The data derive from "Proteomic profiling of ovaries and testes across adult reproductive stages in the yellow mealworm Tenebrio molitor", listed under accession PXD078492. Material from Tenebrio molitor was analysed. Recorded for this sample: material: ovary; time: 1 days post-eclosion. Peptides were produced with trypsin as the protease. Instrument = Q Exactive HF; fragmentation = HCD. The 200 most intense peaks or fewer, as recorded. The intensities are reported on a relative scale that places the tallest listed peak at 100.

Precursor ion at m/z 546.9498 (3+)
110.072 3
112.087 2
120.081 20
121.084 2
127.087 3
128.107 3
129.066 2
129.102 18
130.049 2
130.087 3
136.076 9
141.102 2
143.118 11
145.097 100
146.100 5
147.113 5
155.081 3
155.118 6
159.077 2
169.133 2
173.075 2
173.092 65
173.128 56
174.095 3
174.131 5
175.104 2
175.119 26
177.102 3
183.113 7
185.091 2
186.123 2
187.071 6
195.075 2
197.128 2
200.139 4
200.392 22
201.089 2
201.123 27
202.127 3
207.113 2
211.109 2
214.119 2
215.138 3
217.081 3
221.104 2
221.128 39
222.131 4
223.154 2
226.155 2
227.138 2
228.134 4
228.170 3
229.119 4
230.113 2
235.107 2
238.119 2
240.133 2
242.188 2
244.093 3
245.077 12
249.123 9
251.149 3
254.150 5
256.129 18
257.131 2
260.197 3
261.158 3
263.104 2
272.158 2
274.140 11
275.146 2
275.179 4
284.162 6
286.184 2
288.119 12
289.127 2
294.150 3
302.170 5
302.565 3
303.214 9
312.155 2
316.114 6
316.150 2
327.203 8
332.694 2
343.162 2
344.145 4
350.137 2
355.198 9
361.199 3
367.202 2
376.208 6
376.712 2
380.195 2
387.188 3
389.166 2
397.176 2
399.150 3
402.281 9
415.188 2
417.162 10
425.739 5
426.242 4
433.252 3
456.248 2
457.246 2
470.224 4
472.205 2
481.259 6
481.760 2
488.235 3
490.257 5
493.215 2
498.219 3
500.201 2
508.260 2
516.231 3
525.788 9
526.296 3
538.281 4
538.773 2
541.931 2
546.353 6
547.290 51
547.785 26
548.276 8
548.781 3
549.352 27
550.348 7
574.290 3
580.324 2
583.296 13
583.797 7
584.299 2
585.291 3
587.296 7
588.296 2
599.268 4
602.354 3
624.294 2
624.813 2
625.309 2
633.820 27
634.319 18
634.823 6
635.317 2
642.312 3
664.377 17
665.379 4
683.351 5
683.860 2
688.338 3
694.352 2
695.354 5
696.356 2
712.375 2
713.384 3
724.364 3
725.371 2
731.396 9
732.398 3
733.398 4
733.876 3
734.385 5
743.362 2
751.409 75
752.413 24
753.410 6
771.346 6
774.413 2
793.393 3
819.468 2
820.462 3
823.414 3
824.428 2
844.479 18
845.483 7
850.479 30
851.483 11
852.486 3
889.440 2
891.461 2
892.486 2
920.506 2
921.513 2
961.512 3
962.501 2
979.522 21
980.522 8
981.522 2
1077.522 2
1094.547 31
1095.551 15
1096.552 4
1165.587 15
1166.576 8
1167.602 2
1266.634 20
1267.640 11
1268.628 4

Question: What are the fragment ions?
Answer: y1 +R = 175.119, y2 +K = 303.214, y3 +V = 402.281, y4 +F = 549.352, y4 2+ = 275.179, y5 +D = 664.377, y5 2+ = 332.694, y6 +S = 751.409, y6 2+ = 376.208, y7 +V = 850.479, y7 2+ = 425.739, y8 +E = 979.522, y9 +D = 1094.547, y10 +A = 1165.587, y10 2+ = 583.296, y11 +T = 1266.634, y11 2+ = 633.820, y12 2+ +V = 683.351, y13 2+ +T = 733.876, b2 +TA = 173.092, b3 +T = 274.140, y2-NH3 = 286.184, y6-H2O = 733.398, y6-NH3 = 734.385, y6-H2O 2+ = 367.202, y8-H2O = 961.512, y8-NH3 = 962.501, y8-H2O 2+ = 481.259, y9-NH3 = 1077.522, y9-H2O 2+ = 538.773, y10-H2O 2+ = 574.290, y11-H2O 2+ = 624.813, y11-NH3 2+ = 625.309, b2-H2O = 155.081, b3-H2O = 256.129, b4-H2O = 355.198, b5-H2O = 456.248, b7-H2O = 642.312, b8-H2O = 771.346, a2 = 145.097, internal AD-CO = 159.077, internal TV-CO = 173.128, internal TV-H2O = 183.113, internal AD = 187.071, internal TV = 201.123, internal EV-H2O = 211.109, internal DE-CO = 217.081, internal VK = 228.170, internal EV = 229.119, internal DF-CO = 235.107, internal DE = 245.077, internal DF = 263.104, internal TVT-H2O = 284.162, internal TAD = 288.119, internal TVT = 302.170, internal ADE = 316.114, internal EVS = 316.150, internal DEV = 344.145, internal SDF = 350.137, internal VTAD = 387.188, internal TADE = 417.162, imm R-NH3 = 112.087, imm F = 120.081, imm F iso1 = 121.084, a2 iso1 = 146.100, b2 iso1 = 174.095, internal TV-CO iso1 = 174.131, internal TV iso1 = 202.127, b3-H2O iso1 = 257.131, b3 iso1 = 275.146, y6 2+ iso1 = 376.712, y7 2+ iso1 = 426.242, y8-H2O 2+ iso1 = 481.760, y10 2+ iso1 = 583.797, y10 2+ iso2 = 584.299, y11 2+ iso1 = 634.319, y11 2+ iso2 = 634.823, y5 iso1 = 665.379, y6 iso1 = 752.413, y6 iso2 = 753.410, y7 iso1 = 851.483, y7 iso2 = 852.486, y8 iso1 = 980.522, y8 iso2 = 981.522, y9 iso1 = 1095.551, y9 iso2 = 1096.552, y11 iso1 = 1267.640

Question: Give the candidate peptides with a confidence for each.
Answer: TATVTADEVSDFVKR
Estimated probability: 99%

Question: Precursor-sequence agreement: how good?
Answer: A theoretical m/z of 546.9493 puts the error at +0.9 ppm.

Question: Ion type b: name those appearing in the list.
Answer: b2 and b3.

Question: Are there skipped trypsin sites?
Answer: Cleavage did not occur after K14; the total is 1.